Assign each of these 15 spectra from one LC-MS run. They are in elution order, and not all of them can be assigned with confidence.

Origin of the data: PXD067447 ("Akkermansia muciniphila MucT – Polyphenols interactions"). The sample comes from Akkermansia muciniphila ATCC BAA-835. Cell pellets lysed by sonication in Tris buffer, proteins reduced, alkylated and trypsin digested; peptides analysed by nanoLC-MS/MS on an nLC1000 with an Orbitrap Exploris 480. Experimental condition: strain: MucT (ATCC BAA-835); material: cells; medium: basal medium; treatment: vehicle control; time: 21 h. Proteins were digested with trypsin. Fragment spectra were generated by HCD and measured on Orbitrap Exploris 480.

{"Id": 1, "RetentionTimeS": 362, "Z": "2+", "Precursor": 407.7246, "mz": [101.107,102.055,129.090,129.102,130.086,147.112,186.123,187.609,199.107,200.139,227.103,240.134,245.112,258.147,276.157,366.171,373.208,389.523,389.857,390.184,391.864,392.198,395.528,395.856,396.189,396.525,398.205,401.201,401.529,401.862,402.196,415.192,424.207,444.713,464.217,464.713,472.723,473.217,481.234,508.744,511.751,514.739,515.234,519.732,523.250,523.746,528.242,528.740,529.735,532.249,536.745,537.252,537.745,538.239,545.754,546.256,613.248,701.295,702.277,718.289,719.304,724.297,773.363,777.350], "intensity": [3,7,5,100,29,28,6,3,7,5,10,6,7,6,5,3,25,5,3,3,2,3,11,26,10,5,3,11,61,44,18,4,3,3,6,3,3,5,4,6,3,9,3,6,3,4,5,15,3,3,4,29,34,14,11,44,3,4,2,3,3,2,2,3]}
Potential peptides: unknown

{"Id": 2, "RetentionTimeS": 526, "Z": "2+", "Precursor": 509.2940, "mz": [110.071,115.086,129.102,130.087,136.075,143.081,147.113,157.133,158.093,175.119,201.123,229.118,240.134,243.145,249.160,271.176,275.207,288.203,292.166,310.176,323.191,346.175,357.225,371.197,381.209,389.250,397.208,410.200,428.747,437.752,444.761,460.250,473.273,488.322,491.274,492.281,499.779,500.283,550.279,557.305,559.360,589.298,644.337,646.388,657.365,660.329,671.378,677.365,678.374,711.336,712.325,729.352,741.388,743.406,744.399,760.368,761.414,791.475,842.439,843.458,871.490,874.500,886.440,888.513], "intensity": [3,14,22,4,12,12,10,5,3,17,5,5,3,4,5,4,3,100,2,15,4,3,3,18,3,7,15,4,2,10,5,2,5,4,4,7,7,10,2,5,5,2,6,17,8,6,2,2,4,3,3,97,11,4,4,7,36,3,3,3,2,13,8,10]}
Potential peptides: no peptide assigned

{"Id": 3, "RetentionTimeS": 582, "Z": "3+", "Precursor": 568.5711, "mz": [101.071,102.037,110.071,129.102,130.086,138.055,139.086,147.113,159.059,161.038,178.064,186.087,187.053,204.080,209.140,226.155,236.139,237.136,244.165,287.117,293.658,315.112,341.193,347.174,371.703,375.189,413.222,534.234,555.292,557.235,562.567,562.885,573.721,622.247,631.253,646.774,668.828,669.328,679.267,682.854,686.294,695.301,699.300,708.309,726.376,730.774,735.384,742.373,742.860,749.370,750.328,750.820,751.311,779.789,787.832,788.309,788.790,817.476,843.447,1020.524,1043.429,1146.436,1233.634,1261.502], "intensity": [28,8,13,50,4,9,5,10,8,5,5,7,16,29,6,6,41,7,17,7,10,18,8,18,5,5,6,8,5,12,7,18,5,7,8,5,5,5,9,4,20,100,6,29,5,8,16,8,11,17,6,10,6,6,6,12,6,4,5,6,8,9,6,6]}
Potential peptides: not identified

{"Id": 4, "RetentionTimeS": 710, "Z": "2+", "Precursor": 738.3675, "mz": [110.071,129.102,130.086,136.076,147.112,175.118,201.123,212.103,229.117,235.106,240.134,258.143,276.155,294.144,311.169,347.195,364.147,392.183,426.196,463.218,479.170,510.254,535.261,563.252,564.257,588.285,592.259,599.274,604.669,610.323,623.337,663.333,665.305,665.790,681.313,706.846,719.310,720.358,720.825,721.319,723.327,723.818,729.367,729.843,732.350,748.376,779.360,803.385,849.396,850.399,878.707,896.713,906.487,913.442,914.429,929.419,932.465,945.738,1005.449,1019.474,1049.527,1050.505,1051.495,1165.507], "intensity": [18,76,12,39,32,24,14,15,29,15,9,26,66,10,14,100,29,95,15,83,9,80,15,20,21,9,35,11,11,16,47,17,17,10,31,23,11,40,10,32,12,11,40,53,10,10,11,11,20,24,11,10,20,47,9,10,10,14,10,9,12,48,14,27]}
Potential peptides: unidentified

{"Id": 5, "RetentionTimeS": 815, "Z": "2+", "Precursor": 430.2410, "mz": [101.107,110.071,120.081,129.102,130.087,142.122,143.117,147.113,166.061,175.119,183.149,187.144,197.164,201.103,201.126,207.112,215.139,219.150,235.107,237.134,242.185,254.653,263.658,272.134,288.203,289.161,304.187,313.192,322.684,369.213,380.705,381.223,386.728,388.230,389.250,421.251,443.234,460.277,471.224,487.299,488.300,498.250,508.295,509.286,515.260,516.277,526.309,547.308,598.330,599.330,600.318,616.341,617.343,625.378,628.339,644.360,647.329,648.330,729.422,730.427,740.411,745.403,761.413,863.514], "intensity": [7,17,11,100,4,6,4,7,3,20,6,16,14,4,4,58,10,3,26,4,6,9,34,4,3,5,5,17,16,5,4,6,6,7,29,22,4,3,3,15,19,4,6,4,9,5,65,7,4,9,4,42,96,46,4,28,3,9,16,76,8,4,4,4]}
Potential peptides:
  SFVHTLR (probable, 90%)
Formula: C39H62N12O10; Calculated mass: 858.4712 Da; Residues the ladder does not order: none
Annotation: 175.12 y1, 288.20 y2, 389.25 y3, 526.31 y4, 263.66 y4^2+, 625.38 y5, 313.19 y5^2+, 386.73 y6^2+, 235.11 b2, 508.30 y4-H2O, 509.29 y4-NH3, 254.65 y4-H2O^2+, 304.19 y5-H2O^2+, 207.11 a2, 110.07 imm H, 120.08 imm F

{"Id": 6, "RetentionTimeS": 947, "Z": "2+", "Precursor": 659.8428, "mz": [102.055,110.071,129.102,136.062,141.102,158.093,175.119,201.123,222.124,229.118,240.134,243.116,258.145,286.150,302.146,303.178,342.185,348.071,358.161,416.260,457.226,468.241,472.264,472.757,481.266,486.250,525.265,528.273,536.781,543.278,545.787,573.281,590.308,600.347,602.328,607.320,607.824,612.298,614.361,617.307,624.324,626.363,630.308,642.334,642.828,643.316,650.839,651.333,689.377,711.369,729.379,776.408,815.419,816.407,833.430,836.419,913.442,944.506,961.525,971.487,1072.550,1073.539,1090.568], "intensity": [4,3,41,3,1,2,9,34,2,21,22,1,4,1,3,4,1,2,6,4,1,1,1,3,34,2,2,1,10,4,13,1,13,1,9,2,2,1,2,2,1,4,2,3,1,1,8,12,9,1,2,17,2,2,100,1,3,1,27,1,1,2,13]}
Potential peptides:
  NLEGKVMEELR with an M+1 precursor (outside chance, 30%)
  KGHGYGRM(+15.99)QLR (outside chance, 20%)
  something else (uncertain, 50%)
Another sequence also explains some of the peaks.
Annotation (best match): 175.12 y1, 776.41 y6, 961.53 y8, 481.27 y8^2+, 1090.57 y9, 545.79 y9^2+, 602.33 y10^2+, 158.09 y1-NH3, 944.51 y8-NH3, 472.26 y8-H2O^2+, 472.76 y8-NH3^2+, 1072.55 y9-H2O, 1073.54 y9-NH3, 536.78 y9-H2O^2+, 650.84 parent-NH3^2+, 102.06 imm E

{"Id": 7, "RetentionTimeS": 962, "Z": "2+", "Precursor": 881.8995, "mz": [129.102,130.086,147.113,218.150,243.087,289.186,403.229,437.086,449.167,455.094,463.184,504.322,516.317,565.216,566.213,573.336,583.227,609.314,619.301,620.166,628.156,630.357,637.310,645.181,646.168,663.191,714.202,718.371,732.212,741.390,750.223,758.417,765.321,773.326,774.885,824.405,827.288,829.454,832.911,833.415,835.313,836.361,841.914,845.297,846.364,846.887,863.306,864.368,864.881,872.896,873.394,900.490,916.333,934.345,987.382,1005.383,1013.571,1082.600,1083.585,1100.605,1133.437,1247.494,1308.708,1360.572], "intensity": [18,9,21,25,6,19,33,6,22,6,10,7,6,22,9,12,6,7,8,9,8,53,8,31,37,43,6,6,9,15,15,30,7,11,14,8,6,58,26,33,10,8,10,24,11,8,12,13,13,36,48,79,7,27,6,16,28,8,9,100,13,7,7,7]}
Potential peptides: no peptide assigned

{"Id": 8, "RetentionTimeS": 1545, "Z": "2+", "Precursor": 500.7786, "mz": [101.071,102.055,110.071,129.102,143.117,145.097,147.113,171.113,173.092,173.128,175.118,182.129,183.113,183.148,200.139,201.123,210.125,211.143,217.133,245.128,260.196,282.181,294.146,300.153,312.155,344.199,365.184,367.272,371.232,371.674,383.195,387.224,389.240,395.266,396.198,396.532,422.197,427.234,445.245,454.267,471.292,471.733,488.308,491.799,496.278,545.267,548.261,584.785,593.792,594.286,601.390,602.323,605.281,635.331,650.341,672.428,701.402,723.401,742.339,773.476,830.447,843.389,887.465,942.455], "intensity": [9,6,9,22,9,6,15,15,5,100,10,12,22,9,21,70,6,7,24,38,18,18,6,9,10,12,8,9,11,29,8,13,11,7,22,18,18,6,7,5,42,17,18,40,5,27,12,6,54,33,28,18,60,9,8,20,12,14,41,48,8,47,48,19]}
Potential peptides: unknown
Some peaks fit a peptide that may have been co-isolated: TVIPFVTHGGGGMAR/3 at m/z 500.60, with 175.12 y1, 201.12 b2, 548.26 y6, 605.28 y7, 742.34 y8, 843.39 y9, 942.46 y10

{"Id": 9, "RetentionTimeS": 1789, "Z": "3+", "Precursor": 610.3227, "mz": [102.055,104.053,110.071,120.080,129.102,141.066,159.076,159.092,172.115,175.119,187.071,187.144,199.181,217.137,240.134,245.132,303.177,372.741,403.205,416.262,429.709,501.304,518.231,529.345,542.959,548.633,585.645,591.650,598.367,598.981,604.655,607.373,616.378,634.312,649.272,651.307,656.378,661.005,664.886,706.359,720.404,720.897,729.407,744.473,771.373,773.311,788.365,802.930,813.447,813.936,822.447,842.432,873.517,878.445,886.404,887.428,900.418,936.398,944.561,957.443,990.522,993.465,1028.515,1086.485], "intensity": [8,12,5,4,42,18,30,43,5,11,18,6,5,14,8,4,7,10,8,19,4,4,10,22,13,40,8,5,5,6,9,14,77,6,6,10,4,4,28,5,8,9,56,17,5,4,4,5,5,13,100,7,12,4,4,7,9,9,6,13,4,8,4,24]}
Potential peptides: no reliable match

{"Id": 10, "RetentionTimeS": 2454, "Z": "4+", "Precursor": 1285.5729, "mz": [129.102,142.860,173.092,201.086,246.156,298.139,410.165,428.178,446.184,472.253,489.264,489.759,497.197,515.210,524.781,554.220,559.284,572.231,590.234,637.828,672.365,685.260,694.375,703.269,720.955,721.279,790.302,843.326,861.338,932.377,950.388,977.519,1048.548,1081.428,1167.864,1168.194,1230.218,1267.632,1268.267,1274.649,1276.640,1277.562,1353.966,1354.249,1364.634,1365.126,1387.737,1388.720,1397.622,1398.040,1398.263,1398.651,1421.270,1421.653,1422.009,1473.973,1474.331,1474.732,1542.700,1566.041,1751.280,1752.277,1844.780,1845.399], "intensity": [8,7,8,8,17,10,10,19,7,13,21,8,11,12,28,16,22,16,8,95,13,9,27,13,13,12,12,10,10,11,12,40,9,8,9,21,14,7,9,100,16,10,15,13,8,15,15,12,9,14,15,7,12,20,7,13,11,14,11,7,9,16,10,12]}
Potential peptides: no peptide assigned

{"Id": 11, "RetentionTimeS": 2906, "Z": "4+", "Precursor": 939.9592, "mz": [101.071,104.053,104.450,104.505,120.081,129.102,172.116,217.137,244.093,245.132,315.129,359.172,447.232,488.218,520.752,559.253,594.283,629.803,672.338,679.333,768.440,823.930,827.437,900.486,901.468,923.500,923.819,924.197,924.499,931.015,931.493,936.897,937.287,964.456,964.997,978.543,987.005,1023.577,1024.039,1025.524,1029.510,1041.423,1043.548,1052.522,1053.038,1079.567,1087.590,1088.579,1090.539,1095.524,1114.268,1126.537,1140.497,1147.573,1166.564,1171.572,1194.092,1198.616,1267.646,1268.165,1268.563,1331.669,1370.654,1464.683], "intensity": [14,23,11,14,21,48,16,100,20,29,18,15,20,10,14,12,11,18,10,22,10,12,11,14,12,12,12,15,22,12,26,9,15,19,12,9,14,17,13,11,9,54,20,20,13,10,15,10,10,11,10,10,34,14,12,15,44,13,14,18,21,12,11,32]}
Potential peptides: not identified

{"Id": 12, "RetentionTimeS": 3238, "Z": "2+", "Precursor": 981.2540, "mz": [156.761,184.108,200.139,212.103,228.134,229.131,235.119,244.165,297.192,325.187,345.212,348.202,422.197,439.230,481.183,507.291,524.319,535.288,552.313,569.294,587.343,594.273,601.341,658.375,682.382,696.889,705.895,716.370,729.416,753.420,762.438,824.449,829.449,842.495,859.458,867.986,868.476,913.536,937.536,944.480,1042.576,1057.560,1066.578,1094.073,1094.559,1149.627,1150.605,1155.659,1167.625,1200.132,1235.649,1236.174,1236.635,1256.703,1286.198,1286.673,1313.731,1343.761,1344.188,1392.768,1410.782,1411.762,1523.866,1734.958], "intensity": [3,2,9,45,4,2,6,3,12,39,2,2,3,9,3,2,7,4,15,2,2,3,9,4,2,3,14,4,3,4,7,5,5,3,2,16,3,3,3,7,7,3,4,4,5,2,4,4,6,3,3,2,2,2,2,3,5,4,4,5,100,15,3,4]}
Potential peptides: no reliable match
Some peaks fit a peptide that may have been co-isolated: NLPNIPGTIEALAALETPK/2 at m/z 981.55, with 228.13 b2, 244.17 y2, 325.19 b3, 345.21 y3, 439.23 b4, 552.31 b5, 587.34 y5, 658.38 y6, 729.42 y7, 842.50 y8, 913.54 y9, 1042.58 y10, 1155.66 y11, 1256.70 y12, 1313.73 y13, 1410.78 y14, 1523.87 y15, 1734.96 y17

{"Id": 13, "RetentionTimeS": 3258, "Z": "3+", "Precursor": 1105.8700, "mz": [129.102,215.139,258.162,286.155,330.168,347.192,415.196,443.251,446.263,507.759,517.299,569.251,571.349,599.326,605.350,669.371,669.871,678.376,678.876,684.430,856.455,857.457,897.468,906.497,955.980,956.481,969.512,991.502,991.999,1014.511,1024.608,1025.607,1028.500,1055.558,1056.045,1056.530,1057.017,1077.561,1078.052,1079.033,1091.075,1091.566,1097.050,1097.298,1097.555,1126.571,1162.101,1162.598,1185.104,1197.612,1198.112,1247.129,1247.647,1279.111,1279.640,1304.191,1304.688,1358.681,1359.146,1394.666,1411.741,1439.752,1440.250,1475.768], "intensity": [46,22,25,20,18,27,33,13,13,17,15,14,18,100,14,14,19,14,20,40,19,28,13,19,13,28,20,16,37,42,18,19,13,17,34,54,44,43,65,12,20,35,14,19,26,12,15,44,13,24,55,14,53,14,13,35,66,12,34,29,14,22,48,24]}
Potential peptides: not identified

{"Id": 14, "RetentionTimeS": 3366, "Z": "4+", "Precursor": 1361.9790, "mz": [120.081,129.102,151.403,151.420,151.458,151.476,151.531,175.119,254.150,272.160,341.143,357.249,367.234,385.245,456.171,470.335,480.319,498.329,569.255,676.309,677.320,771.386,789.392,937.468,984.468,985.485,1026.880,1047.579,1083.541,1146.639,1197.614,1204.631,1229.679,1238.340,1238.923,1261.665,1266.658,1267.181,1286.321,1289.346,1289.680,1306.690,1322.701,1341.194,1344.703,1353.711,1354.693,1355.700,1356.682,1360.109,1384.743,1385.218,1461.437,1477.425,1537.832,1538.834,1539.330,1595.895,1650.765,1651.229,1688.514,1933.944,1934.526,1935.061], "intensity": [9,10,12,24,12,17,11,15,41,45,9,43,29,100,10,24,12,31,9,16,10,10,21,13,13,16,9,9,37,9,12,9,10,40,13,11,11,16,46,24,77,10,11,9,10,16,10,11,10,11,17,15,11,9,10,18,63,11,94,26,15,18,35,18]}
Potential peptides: no confident match

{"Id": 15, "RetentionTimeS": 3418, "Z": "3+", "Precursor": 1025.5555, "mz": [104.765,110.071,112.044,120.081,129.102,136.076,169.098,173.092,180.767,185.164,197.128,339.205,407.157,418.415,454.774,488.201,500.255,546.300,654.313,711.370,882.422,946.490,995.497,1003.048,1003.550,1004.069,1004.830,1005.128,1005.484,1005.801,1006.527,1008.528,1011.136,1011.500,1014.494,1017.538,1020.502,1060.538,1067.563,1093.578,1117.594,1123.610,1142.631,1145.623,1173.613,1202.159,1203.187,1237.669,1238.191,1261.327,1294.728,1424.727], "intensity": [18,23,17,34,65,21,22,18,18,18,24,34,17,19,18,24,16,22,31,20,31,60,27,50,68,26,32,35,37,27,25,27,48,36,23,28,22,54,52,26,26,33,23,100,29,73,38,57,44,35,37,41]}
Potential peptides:
  TAEDALALGVEGPLMASLKIVLGDISYAEK (probable, 90%)
Formula: C137H228N32O45S; Calculated mass: 3073.6257 Da; Residues the ladder does not order: T1-A2, E3-A5, G9-V10, G12-V21, G23-K30
Annotation: 882.42 y8, 995.50 y9, 1003.05 y19^2+, 1067.56 y20^2+, 1145.62 y22^2+, 1202.16 y23^2+, 1237.67 y24^2+, 173.09 b2, 488.20 b5, 129.10 y1-H2O, 654.31 b7-H2O, 500.26 internal PLMAS, 136.08 imm Y, 1003.55 y19^2+ iso1